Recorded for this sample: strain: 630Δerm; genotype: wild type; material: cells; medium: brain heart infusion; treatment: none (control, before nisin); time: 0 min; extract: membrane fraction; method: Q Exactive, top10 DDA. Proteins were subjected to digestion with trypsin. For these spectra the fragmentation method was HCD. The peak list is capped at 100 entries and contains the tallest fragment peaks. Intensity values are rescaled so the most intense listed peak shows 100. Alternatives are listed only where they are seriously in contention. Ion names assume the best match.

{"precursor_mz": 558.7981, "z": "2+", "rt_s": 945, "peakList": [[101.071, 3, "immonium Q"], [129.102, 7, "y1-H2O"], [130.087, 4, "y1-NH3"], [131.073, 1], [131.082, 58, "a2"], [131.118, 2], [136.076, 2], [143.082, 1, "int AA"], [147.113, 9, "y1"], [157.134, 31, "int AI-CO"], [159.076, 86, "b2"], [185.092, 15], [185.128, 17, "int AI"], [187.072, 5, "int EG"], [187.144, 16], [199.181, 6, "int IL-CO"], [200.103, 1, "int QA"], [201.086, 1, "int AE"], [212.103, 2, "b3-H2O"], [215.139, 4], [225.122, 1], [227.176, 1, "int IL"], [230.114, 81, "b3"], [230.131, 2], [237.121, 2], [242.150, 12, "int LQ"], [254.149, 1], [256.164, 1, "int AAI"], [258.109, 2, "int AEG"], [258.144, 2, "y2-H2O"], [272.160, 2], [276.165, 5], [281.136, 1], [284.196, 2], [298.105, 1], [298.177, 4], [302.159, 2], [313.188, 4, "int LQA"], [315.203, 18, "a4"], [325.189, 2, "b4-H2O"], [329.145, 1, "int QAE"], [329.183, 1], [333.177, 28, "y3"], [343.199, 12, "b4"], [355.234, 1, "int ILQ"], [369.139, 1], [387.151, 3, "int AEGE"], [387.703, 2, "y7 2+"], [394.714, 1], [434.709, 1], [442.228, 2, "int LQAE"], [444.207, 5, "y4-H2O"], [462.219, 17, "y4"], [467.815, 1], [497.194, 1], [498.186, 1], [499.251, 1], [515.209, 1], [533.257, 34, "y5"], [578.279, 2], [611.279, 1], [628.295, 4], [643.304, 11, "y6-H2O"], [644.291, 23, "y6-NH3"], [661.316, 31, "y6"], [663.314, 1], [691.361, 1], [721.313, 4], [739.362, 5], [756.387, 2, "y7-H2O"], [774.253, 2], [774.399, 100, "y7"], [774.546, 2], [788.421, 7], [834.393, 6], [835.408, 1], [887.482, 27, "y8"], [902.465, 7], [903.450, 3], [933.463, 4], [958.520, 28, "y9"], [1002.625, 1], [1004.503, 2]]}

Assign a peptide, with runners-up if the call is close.
  SAAILQAEGEK [99%]

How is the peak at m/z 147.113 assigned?
The identity of the m/z 147.113 peak is y1: the last residue (K), charge 1+.

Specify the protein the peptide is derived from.
Band 7 domain-containing protein (CD630_08810, Q18A72), residues 197 to 207.